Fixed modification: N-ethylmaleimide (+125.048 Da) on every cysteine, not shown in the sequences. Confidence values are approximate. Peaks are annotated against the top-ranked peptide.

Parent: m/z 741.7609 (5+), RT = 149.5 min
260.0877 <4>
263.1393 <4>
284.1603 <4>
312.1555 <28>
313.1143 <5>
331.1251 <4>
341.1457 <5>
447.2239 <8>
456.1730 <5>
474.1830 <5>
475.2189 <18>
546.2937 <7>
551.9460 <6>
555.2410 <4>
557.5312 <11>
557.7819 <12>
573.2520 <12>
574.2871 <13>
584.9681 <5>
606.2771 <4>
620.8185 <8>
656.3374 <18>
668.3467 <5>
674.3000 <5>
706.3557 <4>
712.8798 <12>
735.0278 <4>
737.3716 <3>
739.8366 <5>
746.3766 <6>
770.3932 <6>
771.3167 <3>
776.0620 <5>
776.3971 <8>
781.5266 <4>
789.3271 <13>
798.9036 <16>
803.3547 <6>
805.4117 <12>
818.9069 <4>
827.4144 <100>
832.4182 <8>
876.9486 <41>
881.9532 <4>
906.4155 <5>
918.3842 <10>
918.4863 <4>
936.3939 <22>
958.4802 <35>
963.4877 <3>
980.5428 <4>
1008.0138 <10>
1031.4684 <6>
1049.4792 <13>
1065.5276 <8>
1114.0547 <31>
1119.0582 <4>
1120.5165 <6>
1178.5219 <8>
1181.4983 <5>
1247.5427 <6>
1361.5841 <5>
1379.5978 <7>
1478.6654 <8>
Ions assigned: 668.3467 = y6, 805.4117 = y7 +H, 918.4863 = y8 +I, 620.8185 = y11²⁺ +NAH, 656.3374 = y12²⁺ +A, 712.8798 = y13²⁺ +I, 770.3932 = y14²⁺ +D, 798.9036 = y15²⁺ +G, 827.4144 = y16²⁺ +G, 551.9460 = y16³⁺, 876.9486 = y17²⁺ +V, 584.9681 = y17³⁺, 958.4802 = y18²⁺ +Y, 1008.0138 = y19²⁺ +V, 1065.5276 = y20²⁺ +D, 1114.0547 = y21²⁺ +P, 776.0620 = y22³⁺ +V, 260.0877 = b3 +N(+0.98)GS, 474.1830 = b5 +VD, 573.2520 = b6 +V, 674.3000 = b7 +T, 789.3271 = b8 +D, 936.3939 = b9 +F, 1049.4792 = b10 +L, 1178.5219 = b11 +E, 1379.5978 = b13 +SN, 1478.6654 = b14 +V, 818.9069 = y16-NH3²⁺, 341.1457 = b4-H2O, 456.1730 = b5-H2O, 555.2410 = b6-H2O, 771.3167 = b8-H2O, 918.3842 = b9-H2O, 1031.4684 = b10-H2O, 1247.5427 = b12-H2O, 1361.5841 = b13-H2O, 263.1393 = int. VY, 312.1555 = int. VPD, 313.1143 = int. ESN-H2O, 331.1251 = int. ESN, 475.2189 = int. PDVY, 574.2871 = int. PDVYV, 776.3971 = y22³⁺ iso1
Sequence: N(+0.98)GSVDVTDFLESNVPDVYVGGDIANAHIHGLAHDR [0.99]
Elemental formula: C160H242N46O56
Calculated mass: 3703.7503 Da
Precursor error: +4.8 ppm
Intensity explained: 82%
Bonds covered: 23 of 34
Measured neutral mass: 3703.768 Da
Order not fixed by the main ion series: N1-S3, V4-D5, S12-N13, N25-H27, G30-R35

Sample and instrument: This sample is of Drosophila melanogaster origin. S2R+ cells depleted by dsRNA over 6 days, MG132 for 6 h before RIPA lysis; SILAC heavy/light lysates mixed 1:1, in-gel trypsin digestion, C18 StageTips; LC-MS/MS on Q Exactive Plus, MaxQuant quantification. Sample conditions: strain: S2R+; material: cells; silac mix: Hakai knockdown (heavy) vs lacZ control knockdown (light), forward. Protein digestion was performed with trypsin. Spectra were acquired by HCD fragmentation; the instrument was Q Exactive Plus.